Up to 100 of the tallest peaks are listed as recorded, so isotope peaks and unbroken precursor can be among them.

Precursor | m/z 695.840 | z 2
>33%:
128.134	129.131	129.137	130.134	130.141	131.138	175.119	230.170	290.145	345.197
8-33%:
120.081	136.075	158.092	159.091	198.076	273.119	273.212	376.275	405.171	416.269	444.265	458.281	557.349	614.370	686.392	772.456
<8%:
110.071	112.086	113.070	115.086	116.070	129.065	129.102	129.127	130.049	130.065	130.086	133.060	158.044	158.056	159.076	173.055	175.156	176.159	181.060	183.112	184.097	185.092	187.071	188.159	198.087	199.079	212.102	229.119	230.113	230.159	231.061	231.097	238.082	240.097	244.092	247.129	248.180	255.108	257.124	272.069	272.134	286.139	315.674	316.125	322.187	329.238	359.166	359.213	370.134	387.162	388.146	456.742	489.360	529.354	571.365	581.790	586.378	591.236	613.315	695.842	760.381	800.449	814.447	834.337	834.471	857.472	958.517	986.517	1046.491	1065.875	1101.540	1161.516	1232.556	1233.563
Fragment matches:
immonium R-NH3 112.086
reporter 128.134
reporter 129.127
reporter 129.131
reporter 129.137
reporter 130.134
reporter 130.141
reporter 131.138
y1-NH3 158.092
int(GE-CO) 159.076
immonium W 159.091
y1 175.119
int(GE) 187.071
intact tag 230.170
int(N[Deamidated]D) 231.061
y2-H2O 272.134
y2-NH3 273.119
y2 290.145
b1 345.197
y3-H2O 387.162
y3-NH3 388.146
y3 405.171
a2 416.269
b2 444.265
a3 529.354
b3 557.349
a4 586.378
y5 591.236
b4 614.370
precursor++ 695.842
a5 772.456
b5 800.449
y7 834.337
b6 857.472
a7 958.517
b7 986.517
y9 1046.491
b8 1101.540
Candidates:
* [TMT6plex]-DVLGWGEN[Deamidated]DR	90%
Modifications: a TMT 6/10/11-plex tag on the N-terminus and deamidation on N8
Chemical formula: C57[13C]4H92N15[15N]O21
Calculated mass: 1389.6727 Da
Share of listed intensity explained: 73%
Backbone bonds with an ion: 9 of 9
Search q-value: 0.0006
Order not shown by the fragments: none

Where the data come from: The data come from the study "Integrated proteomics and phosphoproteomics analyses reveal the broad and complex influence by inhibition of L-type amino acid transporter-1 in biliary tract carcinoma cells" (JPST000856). Sample origin: Homo sapiens. The sample: strain: KKU-213; material: biliary tract cancer cells; extract: whole proteome. The digest was prepared with trypsin. Tandem mass spectra were obtained on Q Exactive.